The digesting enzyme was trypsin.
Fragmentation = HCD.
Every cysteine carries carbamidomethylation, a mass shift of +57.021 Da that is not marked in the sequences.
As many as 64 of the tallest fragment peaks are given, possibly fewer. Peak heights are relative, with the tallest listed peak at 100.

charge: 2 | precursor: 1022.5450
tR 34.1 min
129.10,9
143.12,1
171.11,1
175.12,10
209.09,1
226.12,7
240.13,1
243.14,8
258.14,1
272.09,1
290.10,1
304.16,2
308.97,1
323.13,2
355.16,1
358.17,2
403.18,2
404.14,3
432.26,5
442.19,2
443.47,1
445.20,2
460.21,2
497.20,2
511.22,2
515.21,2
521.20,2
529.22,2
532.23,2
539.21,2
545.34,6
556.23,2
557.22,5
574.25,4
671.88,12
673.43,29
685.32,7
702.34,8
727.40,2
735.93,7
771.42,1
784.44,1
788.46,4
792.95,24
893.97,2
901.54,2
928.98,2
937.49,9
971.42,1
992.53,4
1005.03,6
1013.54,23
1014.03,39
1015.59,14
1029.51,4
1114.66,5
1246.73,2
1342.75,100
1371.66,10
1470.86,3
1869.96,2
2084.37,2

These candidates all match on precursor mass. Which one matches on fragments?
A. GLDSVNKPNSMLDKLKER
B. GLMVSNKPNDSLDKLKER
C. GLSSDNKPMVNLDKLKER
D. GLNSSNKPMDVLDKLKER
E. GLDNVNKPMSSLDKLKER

Answer: C, GLSSDNKPMVNLDKLKER.

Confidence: 0.99
Assignments: [(1342.75, "y11"), (1014.03, "precursor-NH3++"), (673.43, "y5"), (792.95, "y13++"), (1013.54, "precursor-H2O++"), (1015.59, "y8"), (671.88, "y11++"), (175.12, "y1"), (1371.66, "b13"), (937.49, "y16++"), (243.14, "int. NK"), (702.34, "b7"), (685.32, "b7-NH3"), (735.93, "y12++"), (545.34, "y4"), (432.26, "y3"), (557.22, "b6-NH3"), (1114.66, "y9"), (1029.51, "b10"), (574.25, "b6"), (788.46, "y6"), (404.14, "int. SSDN"), (1470.86, "y12"), (893.97, "y15++"), (556.23, "b6-H2O"), (304.16, "y2"), (358.17, "int. DNK"), (928.98, "y16-NH3++"), (403.18, "int. LSSD"), (901.54, "y7"), (1869.96, "b17"), (442.19, "b5-H2O"), (460.21, "b5"), (445.20, "int. SDNK"), (727.40, "y12-NH3++"), (171.11, "b2"), (784.44, "y13-NH3++"), (258.14, "b3"), (290.10, "int. SSD"), (143.12, "a2"), (272.09, "int. SSD-H2O"), (240.13, "b3-H2O")]